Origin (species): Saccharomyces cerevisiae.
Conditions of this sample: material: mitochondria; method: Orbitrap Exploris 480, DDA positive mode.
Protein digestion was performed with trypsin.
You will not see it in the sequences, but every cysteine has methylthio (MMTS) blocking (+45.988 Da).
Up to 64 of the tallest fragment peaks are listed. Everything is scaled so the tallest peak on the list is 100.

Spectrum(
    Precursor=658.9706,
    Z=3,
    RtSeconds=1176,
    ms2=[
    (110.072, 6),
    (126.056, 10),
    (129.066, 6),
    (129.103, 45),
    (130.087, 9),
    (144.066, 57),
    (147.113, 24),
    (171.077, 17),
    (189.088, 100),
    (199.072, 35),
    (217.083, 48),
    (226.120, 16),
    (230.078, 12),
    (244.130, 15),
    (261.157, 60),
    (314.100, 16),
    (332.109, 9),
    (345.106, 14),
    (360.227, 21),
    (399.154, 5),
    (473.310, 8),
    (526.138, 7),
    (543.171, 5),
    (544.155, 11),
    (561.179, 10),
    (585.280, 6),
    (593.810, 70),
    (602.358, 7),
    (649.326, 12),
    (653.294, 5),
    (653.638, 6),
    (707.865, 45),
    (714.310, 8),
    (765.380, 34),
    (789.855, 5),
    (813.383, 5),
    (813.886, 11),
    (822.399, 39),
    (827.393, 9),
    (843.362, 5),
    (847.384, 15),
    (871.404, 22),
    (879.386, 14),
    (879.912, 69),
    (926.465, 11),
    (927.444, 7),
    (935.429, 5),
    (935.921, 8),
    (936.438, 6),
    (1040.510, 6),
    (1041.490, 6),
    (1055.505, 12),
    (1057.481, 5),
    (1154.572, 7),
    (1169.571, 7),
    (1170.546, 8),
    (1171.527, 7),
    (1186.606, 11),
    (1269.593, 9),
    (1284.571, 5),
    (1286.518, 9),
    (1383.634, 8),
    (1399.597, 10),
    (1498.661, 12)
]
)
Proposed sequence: DTDNDVEPTRDDEIVNK (0.99)
PTMs: none | Chemical formula: C79H127N23O36 | Mass error: +4.3 ppm | Share of listed intensity explained: 70% | Bonds covered: 10 of 16 | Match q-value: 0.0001 | Protein match: Lon protease homolog, mitochondrial (PIM1, P36775) | Protein positions: 119-135 | Precursor neutral mass: 1973.890 Da | Order taken from the database: D1-T2, V6-E7, P8-D12
What each peak is: {"y1-H2O": 129.103, "y1-NH3": 130.087, "y1": 147.113, "a2": 189.088, "b2-H2O": 199.072, "b2": 217.083, "int DN": 230.078, "y2-NH3": 244.130, "y2": 261.157, "b3-H2O": 314.100, "b3": 332.109, "int DND": 345.106, "y3": 360.227, "y4": 473.310, "b5-H2O": 543.171, "b5-NH3": 544.155, "b5": 561.179, "y10 2+": 593.810, "y5": 602.358, "y11-H2O 2+": 649.326, "precursor-NH3 3+": 653.294, "y12 2+": 707.865, "int PTRDDE": 714.310, "y13 2+": 765.380, "y14-NH3 2+": 813.886, "y14 2+": 822.399, "y15-NH3 2+": 871.404, "y15 2+": 879.912, "y10": 1186.606}